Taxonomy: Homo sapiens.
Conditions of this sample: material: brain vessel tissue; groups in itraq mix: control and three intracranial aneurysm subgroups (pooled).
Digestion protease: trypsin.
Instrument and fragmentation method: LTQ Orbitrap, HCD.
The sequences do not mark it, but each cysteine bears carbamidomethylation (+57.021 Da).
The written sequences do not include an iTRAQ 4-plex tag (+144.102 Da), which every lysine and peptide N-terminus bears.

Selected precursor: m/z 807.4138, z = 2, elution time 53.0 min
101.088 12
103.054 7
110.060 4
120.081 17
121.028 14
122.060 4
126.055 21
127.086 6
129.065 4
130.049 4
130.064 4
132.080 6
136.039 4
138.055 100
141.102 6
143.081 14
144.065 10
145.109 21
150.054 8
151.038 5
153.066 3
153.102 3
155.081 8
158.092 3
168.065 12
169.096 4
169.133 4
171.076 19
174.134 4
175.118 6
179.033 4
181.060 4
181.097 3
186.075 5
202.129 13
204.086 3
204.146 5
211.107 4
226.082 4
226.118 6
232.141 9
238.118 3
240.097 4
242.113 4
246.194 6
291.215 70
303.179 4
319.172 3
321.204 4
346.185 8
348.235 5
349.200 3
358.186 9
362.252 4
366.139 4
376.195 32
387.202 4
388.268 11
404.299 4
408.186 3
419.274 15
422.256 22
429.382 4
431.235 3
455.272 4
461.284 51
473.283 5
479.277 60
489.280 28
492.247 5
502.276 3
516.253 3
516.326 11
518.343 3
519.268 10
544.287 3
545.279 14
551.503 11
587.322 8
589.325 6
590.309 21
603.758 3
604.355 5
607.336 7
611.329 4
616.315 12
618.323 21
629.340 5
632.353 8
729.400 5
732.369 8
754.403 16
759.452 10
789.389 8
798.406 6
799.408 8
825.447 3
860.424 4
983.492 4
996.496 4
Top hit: SSGIENGAFQGMK (0.99)
Elemental formula: C63[13C]6H112N18[15N]2O22S
Error: +0.5 ppm
Explained intensity: 42%
Cleavages seen: 12 of 12
Measured neutral mass: 1612.813 Da
Order not shown by the fragments: none
Peak identities:
291.22	y1
479.28	y3
461.28	a4
376.20	b3
489.28	b4
422.26	y2
145.11	tag ion
590.31	y4-NH3
618.32	b5
120.08	imm. F
754.40	y5
358.19	b3-H2O
232.14	b1
732.37	b6
789.39	b7
607.34	y4
798.41	p-H2O^2+
589.33	y4-H2O
204.15	a1
860.42	b8
319.17	b2
825.45	y6